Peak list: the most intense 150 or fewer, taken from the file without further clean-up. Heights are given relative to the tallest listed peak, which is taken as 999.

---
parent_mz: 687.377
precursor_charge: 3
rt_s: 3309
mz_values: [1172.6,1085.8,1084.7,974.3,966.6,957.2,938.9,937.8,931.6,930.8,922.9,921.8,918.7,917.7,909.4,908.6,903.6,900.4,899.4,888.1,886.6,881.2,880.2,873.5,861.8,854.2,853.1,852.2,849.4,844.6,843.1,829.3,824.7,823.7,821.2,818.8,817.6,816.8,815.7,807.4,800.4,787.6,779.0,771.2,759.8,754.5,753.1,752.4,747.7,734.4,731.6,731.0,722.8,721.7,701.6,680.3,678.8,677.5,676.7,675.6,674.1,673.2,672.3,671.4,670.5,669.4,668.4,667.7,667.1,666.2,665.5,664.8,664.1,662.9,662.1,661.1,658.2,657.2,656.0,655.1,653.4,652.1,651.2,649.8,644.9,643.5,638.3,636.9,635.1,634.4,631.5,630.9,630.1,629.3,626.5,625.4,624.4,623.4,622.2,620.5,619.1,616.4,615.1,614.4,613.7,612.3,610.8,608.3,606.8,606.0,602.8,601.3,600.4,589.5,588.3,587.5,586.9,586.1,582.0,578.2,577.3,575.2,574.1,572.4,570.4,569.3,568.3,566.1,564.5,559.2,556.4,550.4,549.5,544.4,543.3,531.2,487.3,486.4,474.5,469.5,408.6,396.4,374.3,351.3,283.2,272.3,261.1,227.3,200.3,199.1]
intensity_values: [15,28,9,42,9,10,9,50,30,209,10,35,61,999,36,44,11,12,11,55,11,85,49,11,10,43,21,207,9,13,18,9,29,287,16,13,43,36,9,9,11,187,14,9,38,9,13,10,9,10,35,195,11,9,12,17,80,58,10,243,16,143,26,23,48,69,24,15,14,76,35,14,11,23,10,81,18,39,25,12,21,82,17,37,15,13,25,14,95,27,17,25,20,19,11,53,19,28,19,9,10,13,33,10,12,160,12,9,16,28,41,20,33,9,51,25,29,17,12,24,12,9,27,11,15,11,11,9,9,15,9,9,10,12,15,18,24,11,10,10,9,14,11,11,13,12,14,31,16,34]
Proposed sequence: LIMELTGGGRESSGLNLGKK
Probability correct: 99%
PTMs: none
Chemical formula: C87H154N26O29S
Theoretical neutral mass: 2059.1096 Da
Intensity explained: 34%
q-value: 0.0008
Protein match: Myozenin-1 (Myoz1, Q9JK37)
Position in protein: 18-37
Precursor neutral mass: 2059.109 Da
Assignments:
199.1 → a2
227.3 → b2
487.3 → b4
600.4 → b5
612.3 → y18^3+
652.1 → y13^2+
731.0 → y15^2+
787.6 → y16^2+
852.2 → y17^2+
917.7 → y18^2+
974.3 → y19^2+

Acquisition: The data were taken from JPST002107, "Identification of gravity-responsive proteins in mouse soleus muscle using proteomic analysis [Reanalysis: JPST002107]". In terms of species, the sample is from Mus musculus. Recorded for this sample: strain: C57BL/6J; material: soleus muscle; treatment: hypergravity. Digest: trypsin. The instrument used was LTQ Orbitrap Elite. Fragments were measured at unit resolution, so match them within 0.5 m/z.